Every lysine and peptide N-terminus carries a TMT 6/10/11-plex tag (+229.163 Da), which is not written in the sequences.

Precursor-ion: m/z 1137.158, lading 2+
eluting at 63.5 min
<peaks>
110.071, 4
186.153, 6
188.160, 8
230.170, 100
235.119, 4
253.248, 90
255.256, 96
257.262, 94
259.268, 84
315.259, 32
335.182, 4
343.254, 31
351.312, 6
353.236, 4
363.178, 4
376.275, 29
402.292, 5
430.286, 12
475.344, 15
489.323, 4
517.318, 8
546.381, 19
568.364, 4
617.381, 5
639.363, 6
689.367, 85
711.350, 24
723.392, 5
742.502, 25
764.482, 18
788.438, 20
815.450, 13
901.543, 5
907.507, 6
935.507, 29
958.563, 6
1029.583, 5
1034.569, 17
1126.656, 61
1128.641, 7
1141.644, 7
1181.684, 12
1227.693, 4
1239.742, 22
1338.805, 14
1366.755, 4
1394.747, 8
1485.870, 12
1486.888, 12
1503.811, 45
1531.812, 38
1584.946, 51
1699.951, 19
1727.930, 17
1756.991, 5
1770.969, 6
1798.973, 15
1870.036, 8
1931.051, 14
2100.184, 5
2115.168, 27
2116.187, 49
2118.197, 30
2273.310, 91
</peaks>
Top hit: unassigned
Observed mass: 2272.301 Da

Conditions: Origin (species): Lathyrus oleraceus subsp. oleraceus. Sample details: material: seed protein isolate. Digested with trypsin. The peptides were measured on Q Exactive.